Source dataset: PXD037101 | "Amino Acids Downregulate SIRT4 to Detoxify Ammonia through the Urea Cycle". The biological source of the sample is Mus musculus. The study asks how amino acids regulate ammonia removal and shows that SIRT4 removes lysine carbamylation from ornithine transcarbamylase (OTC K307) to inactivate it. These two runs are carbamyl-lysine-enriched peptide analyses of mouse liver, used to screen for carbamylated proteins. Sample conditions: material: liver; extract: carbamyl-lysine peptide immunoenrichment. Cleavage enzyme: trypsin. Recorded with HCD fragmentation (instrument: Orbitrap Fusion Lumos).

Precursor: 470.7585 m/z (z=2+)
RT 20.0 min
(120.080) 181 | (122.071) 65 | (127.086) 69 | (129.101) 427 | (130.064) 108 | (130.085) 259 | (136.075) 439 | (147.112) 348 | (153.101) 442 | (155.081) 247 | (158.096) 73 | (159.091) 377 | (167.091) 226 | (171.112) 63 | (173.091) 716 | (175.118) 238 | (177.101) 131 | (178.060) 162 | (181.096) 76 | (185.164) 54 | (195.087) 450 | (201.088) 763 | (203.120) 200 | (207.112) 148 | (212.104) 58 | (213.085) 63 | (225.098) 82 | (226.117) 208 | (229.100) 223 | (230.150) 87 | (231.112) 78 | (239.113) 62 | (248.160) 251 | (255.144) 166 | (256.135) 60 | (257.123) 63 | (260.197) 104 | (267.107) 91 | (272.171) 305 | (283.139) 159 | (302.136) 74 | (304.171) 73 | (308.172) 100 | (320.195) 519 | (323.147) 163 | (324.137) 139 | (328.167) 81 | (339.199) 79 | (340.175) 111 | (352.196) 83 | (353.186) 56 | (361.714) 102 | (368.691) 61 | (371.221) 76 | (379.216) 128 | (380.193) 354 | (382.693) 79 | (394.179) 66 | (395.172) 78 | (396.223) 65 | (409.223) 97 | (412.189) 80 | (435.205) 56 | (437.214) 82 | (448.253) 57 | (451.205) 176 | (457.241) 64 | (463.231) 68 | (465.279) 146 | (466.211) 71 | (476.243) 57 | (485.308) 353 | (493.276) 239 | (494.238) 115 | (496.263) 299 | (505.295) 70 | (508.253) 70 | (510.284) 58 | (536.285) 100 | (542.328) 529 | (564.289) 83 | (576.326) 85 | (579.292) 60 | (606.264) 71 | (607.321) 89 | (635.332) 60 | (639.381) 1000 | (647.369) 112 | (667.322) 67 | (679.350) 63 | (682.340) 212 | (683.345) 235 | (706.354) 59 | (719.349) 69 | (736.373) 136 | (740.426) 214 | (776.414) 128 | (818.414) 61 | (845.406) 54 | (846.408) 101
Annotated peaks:
  147.112 y1
  260.197 y2
  485.308 y4
  542.328 y5
  639.381 y6
  320.195 y6 2+
  740.426 y7
  201.088 b2
  302.136 b3
  129.101 y1-H2O
  130.085 y1-NH3
  361.714 y7-H2O 2+
  173.091 a2
  283.139 GPQ internal
  380.193 PGPQ internal
  396.223 GPQI internal
  493.276 PGPQI internal
Peptide call: AETPGPQIK
Confidence: almost certain, 99%
Mods: none
Theoretical neutral mass: 939.5025 Da
Share of listed intensity explained: 38%
Cleavages seen: 6 of 8
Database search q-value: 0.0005
Protein: Nuclear migration protein nudC (Nudc, O35685)
Protein positions: 97-105
Organism: Mus musculus
Neutral mass: 939.502 Da